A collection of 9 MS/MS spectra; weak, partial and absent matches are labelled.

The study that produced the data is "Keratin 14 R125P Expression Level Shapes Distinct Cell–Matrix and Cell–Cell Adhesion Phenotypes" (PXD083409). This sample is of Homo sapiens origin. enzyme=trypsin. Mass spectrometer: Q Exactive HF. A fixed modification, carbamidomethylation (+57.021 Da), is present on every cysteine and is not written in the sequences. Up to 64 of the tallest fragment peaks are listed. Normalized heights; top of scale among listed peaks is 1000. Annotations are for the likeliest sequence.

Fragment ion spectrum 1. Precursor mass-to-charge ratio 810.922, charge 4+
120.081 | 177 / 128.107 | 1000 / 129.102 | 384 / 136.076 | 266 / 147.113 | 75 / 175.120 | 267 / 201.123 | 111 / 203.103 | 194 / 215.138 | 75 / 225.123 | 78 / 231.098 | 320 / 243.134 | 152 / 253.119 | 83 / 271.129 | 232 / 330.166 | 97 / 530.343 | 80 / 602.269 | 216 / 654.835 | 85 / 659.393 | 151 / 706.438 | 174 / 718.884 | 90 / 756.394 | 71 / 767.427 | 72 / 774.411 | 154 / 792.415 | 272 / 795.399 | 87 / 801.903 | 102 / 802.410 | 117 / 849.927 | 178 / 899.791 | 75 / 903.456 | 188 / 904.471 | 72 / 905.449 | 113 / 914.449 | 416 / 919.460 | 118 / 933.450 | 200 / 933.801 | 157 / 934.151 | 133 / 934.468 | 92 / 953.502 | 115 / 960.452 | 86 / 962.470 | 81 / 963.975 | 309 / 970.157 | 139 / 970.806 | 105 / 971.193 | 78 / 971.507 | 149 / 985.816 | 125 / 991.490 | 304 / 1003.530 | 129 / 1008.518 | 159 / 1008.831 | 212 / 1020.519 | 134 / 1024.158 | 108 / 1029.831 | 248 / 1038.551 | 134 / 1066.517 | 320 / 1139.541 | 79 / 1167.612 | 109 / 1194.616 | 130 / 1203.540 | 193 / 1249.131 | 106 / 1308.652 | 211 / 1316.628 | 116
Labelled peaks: {"immonium Y": 136.076, "y1+": 175.120, "a2+": 203.103, "b2+": 231.098, "b3+": 330.166, "y12++": 767.427, "y22+++": 899.791, "y15++": 953.502, "y17++": 1038.551, "y19++": 1167.612, "y20++": 1249.131, "b22++": 1308.652}
Ranking:
1. TEVLTSLYEEAVKEDNTIHWTRPQKPR (0.90)
Modified residues: none | Chemical formula: C143H226N40O46 | From protein: Alpha-2-macroglobulin (A2M, Q7SIH1) | Position in protein: 1201-1227

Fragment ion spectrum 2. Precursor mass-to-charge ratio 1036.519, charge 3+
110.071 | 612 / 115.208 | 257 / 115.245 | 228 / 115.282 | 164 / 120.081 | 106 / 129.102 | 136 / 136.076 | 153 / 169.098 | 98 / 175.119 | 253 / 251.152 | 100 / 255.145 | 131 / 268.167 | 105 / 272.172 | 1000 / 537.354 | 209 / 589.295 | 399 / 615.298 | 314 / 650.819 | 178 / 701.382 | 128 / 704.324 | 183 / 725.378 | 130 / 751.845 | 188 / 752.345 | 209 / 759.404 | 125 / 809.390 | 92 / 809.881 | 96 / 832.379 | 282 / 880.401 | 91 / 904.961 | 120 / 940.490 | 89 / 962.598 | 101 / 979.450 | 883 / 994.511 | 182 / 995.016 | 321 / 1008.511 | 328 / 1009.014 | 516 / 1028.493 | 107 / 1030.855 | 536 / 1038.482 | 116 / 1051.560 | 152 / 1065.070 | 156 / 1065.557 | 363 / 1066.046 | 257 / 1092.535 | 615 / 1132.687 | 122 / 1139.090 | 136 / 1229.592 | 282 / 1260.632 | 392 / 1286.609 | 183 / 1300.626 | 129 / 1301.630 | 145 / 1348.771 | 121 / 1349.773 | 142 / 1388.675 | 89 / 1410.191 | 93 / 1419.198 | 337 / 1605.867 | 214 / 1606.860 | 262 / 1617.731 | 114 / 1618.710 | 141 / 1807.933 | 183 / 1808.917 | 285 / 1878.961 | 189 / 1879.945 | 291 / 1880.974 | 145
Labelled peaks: {"immonium H": 110.071, "immonium F": 120.081, "b2+": 169.098, "y1+": 175.119, "int HL": 251.152, "y2-NH3+": 255.145, "b3+": 268.167, "y2+": 272.172, "b5+": 537.354, "y5+": 589.295, "y10++": 615.298, "y11++": 650.819, "y6+": 704.324, "y13++": 751.845, "y13++ M+1": 752.345, "y7+": 832.379, "y16++": 880.401, "y8+": 979.450, "b21++": 1008.511, "b21++ M+1": 1009.014, "p-NH3+++": 1030.855, "y9+": 1092.535, "b12+": 1132.687, "y10+": 1229.592, "y11+": 1300.626, "y11+ M+1": 1301.630, "b14+": 1348.771, "b14+ M+1": 1349.773, "b28-NH3++": 1410.191, "b17+": 1605.867, "b17+ M+1": 1606.860, "y14+": 1617.731, "b19+": 1807.933, "b20+": 1878.961}
Ranking:
1. APVIRPGGTLGLSEAADSDAHLFQDSTEPR (0.99)
Modified residues: none | Chemical formula: C133H211N39O47 | From protein: 182 kDa tankyrase-1-binding protein (TNKS1BP1, Q9C0C2) | Position in protein: 1585-1614

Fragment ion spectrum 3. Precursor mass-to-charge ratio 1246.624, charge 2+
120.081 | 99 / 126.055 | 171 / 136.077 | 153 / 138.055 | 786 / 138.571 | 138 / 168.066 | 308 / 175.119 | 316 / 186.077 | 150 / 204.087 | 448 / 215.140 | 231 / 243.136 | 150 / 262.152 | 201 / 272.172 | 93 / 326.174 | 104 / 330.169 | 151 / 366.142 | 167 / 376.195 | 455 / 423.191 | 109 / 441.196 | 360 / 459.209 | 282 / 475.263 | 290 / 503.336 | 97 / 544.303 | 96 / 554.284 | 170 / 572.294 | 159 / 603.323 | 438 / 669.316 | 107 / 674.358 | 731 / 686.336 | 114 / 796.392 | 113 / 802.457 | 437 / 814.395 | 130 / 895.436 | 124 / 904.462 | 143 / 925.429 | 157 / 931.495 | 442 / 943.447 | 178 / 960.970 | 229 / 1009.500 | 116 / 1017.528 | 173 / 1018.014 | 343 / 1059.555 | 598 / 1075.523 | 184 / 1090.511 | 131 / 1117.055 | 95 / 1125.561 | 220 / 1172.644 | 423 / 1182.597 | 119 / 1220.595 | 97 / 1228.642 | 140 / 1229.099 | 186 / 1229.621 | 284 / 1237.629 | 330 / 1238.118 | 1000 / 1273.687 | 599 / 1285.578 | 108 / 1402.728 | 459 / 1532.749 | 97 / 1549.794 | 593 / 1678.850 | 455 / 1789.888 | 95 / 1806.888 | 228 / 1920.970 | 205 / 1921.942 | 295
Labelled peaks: {"immonium F": 120.081, "y1+": 175.119, "a2+": 215.140, "b2+": 243.136, "y2+": 262.152, "b3-H2O+": 326.174, "int LTD": 330.169, "y3+": 376.195, "b4-H2O+": 441.196, "b4+": 459.209, "y4+": 475.263, "a5+": 544.303, "b5-H2O+": 554.284, "b5+": 572.294, "y5+": 603.323, "b6-NH3+": 669.316, "y6+": 674.358, "b6+": 686.336, "b7-H2O+": 796.392, "y7+": 802.457, "b7+": 814.395, "y15-NH3++": 895.436, "b8-H2O+": 925.429, "y8+": 931.495, "b8+": 943.447, "y16++": 960.970, "b17++": 1009.500, "y17++": 1017.528, "y9+": 1059.555, "b9+": 1090.511, "y19-NH3++": 1117.055, "y19++": 1125.561, "y10+": 1172.644, "p-H2O++": 1237.629, "p-NH3++": 1238.118, "y11+": 1273.687, "y12+": 1402.728, "y13+": 1549.794, "y14+": 1678.850, "y15-NH3+": 1789.888, "y15+": 1806.888, "y16+": 1920.970}
Ranking:
1. ELTDLNQEFETLQEKAQVNSR (0.99)
Modified residues: none | Chemical formula: C105H170N30O40 | From protein: Laminin subunit alpha-3 (LAMA3, Q16787) | Position in protein: 1894-1914

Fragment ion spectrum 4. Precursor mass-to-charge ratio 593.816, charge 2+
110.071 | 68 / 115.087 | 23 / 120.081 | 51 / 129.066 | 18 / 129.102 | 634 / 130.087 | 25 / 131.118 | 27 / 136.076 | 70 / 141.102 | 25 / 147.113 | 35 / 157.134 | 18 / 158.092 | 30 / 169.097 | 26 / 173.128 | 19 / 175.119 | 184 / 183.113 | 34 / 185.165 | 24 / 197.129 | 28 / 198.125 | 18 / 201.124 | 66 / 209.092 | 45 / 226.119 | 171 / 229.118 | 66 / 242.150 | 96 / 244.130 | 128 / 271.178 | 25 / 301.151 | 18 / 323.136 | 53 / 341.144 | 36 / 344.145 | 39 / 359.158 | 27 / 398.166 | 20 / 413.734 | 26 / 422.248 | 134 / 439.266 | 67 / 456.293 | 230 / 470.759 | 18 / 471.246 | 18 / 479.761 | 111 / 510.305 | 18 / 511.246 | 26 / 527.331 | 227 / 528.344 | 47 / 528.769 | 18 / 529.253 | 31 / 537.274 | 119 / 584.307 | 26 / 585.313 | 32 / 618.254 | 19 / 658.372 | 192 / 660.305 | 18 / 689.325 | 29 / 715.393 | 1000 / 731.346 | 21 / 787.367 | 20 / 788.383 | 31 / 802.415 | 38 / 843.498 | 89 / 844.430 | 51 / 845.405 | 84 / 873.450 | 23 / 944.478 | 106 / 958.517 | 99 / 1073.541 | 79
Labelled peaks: {"int AP-CO": 141.102, "y1-NH3+": 158.092, "int AP": 169.097, "y1+": 175.119, "a2+": 201.124, "b2+": 229.118, "int DK": 244.130, "y2-NH3+": 271.178, "int DKG": 301.151, "b3+": 344.145, "int DDK": 359.158, "y8-NH3++": 413.734, "y8++": 422.248, "y4-NH3+": 439.266, "y4+": 456.293, "y9-H2O++": 470.759, "y9-NH3++": 471.246, "y9++": 479.761, "y5-NH3+": 510.305, "y5+": 527.331, "y10++": 537.274, "y6+": 658.372, "b6+": 660.305, "y7+": 715.393, "b7+": 731.346, "y9+": 958.517, "y10+": 1073.541}
Ranking:
1. IDDKGMAPALR (0.99)
Modified residues: none | Chemical formula: C50H87N15O16S | From protein: Plasminogen activator inhibitor 1 (SERPINE1, P05121) | Position in protein: 89-99

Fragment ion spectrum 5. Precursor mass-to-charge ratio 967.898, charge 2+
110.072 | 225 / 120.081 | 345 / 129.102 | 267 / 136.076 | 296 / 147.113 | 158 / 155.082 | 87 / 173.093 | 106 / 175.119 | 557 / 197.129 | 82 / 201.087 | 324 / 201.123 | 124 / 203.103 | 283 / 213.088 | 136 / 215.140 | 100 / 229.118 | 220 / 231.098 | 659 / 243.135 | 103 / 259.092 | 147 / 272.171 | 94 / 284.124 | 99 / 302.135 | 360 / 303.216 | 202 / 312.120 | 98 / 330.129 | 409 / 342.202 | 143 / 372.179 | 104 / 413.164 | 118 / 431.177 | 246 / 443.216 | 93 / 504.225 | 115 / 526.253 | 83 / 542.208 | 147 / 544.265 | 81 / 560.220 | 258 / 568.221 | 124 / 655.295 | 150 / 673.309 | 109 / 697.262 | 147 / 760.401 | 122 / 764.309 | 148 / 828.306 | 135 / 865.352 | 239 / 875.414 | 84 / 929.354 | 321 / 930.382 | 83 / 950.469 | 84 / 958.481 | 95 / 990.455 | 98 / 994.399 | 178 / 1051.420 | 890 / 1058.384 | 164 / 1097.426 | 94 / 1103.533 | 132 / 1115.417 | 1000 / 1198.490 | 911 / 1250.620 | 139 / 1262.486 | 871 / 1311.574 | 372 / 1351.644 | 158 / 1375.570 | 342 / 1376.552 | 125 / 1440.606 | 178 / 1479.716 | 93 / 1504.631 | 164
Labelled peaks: {"immonium F": 120.081, "int EA-CO": 173.093, "y1+": 175.119, "int EA": 201.087, "a2+": 203.103, "b2-H2O+": 213.088, "int EL-CO": 215.140, "b2+": 231.098, "int EL": 243.135, "int EE": 259.092, "b3-H2O+": 284.124, "b3+": 302.135, "int EAE-H2O": 312.120, "int EAE": 330.129, "int EEL": 372.179, "b4-H2O+": 413.164, "b4+": 431.177, "int AEEL": 443.216, "y4-CH4SO+": 504.225, "b5-H2O+": 542.208, "b5+": 560.220, "y4+": 568.221, "b6-H2O+": 655.295, "b6+": 673.309, "y5+": 697.262, "y6-CH4SO+": 764.309, "y6+": 828.306, "y7-CH4SO+": 865.352, "y7+": 929.354, "y8-CH4SO+": 994.399, "y9-CH4SO+": 1051.420, "y9+": 1115.417, "y10-CH4SO+": 1198.490, "y10+": 1262.486, "y11-CH4SO+": 1311.574, "y11+": 1375.570, "y12-CH4SO+": 1440.606}
Ranking:
1. TEAEELFGETMEMM[Oxidation]DR (0.50)
2. TEAEELFGETMEM[Oxidation]MDR (0.50)
From protein: Laminin subunit beta-3 (LAMB3, Q13751) | Position in protein: 1110-1125

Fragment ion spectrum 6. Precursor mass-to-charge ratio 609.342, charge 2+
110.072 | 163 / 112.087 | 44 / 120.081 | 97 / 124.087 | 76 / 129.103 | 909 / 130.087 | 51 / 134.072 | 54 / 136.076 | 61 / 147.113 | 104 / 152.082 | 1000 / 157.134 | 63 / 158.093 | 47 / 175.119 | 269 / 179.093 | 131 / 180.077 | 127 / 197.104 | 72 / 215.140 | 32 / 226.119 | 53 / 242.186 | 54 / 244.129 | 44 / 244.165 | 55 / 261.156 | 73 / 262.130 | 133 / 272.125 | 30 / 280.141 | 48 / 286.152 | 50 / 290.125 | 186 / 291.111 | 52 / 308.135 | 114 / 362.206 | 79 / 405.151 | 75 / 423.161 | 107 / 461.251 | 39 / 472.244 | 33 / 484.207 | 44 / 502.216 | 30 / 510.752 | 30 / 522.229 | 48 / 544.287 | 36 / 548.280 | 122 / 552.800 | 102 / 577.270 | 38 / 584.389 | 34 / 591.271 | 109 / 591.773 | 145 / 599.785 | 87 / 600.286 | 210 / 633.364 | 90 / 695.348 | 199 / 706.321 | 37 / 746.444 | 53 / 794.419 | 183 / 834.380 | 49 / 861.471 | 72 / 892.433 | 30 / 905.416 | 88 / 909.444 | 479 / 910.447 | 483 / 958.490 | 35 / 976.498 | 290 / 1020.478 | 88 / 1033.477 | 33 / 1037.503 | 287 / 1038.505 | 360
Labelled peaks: {"y1-H2O+": 129.103, "y1-NH3+": 130.087, "y1+": 147.113, "b2+": 242.186, "y2-NH3+": 244.129, "y2+": 261.156, "y3+": 362.206, "b4+": 472.244, "y10-NH3++": 544.287, "y10++": 552.800, "y6+": 633.364, "y7+": 746.444, "y8+": 861.471, "y9-H2O+": 958.490, "y9+": 976.498}
Ranking:
1. LKDDLGTITNK (0.90)
Modified residues: none | Chemical formula: C52H92N14O19 | From protein: Dystonin (DST, Q03001) | Position in protein: 1119-1129

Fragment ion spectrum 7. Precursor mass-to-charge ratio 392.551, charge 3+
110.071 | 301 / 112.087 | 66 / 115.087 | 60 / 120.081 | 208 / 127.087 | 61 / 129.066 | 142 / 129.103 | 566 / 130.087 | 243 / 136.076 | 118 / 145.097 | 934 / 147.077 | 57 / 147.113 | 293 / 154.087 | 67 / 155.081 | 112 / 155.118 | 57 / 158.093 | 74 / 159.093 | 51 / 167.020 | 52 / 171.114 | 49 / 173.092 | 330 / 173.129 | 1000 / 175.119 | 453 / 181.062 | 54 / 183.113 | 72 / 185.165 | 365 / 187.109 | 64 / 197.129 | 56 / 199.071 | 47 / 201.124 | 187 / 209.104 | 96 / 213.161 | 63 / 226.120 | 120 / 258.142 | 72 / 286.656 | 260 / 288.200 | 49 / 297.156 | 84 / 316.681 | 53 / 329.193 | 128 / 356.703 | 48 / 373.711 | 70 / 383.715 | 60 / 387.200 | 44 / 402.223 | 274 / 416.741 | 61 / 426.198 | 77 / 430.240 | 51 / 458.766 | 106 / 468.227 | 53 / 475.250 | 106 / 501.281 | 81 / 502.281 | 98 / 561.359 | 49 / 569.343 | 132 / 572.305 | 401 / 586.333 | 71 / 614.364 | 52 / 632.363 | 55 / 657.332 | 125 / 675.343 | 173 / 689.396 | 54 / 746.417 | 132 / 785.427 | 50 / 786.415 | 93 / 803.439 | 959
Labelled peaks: {"immonium R-NH3": 112.087, "y1-H2O+": 129.103, "y1-NH3+": 130.087, "a2+": 145.097, "y1+": 147.113, "b2-H2O+": 155.081, "b2+": 173.092, "y2-H2O+": 258.142, "y7++": 373.711, "y8++": 402.223, "y9++": 458.766, "y10++": 502.281, "y5-H2O+": 614.364, "y6+": 689.396, "y7+": 746.417, "y8-H2O+": 785.427, "y8-NH3+": 786.415, "y8+": 803.439}
Ranking:
1. TASLGGGSRLEK (0.99)
Modified residues: none | Chemical formula: C48H86N16O18 | From protein: Collagen alpha-1(XVII) chain (COL17A1, Q9UMD9) | Position in protein: 43-54

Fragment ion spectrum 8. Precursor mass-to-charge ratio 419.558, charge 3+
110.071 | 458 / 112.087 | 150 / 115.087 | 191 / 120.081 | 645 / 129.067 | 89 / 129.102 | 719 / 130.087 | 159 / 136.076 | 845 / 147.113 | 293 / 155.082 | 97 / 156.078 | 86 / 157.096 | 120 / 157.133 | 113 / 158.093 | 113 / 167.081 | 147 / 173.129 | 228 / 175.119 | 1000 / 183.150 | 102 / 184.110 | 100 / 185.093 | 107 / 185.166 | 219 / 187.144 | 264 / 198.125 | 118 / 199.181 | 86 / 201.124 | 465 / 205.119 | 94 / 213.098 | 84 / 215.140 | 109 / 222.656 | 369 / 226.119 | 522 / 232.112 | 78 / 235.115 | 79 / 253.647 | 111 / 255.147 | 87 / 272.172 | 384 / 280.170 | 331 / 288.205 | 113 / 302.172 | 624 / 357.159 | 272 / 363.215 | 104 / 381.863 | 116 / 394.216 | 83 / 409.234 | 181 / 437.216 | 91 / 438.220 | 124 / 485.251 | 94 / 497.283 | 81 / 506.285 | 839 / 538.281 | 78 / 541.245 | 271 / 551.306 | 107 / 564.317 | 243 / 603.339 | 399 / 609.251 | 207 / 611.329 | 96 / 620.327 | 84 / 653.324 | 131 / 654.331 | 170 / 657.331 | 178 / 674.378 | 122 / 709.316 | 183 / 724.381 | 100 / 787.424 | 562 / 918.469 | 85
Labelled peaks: {"immonium H": 110.071, "immonium R-NH3": 112.087, "y1-NH3+": 158.093, "y1+": 175.119, "a2+": 183.150, "y3++": 205.119, "y4++": 253.647, "y2-NH3+": 255.147, "y2+": 272.172, "y5++": 302.172, "y10+++": 381.863, "y3+": 409.234, "y4+": 506.285, "int PQM[Oxidation]PA": 541.245, "y5+": 603.339, "b6+": 654.331, "y6+": 674.378, "y8+": 918.469}
Ranking:
1. IPQM[Oxidation]PAPPHPR (0.65)
2. IPQMP[Oxidation]APPHPR (0.30)
From protein: ADAMTS-like protein 4 (ADAMTSL4, Q6UY14) | Position in protein: 648-658

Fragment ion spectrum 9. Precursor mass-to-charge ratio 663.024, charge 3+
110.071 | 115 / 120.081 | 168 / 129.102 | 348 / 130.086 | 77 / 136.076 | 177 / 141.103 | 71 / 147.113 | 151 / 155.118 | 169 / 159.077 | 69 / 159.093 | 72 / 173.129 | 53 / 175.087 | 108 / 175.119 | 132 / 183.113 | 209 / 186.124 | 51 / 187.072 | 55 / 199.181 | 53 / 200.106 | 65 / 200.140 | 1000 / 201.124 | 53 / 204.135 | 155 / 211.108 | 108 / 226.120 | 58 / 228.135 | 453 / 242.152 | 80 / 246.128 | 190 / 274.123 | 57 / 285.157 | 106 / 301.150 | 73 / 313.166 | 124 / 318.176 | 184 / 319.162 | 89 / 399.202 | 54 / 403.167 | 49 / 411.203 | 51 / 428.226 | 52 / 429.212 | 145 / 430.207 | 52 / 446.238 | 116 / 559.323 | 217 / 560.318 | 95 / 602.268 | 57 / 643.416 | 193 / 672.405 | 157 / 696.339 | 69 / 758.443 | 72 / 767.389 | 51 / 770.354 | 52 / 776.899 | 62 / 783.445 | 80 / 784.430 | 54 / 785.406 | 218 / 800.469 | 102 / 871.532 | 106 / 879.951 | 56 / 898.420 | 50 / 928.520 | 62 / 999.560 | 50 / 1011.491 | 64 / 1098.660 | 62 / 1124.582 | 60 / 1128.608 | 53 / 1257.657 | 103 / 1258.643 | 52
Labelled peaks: {"y1-H2O+": 129.102, "y1-NH3+": 130.086, "y1+": 147.113, "a2+": 246.128, "b2+": 274.123, "b3+": 403.167, "b5+": 602.268, "y6+": 643.416, "y7+": 758.443, "b7-H2O+": 770.354, "y16-NH3++": 784.430, "y8+": 871.532, "y11+": 1098.660}
Ranking:
1. CLEAQVSTGGIIDPLTGKK (0.90)
Modified residues: only the fixed ones | Chemical formula: C85H147N23O29S | From protein: Isoform 3 of Dystonin (DST, Q03001-3) | Position in protein: 2479-2497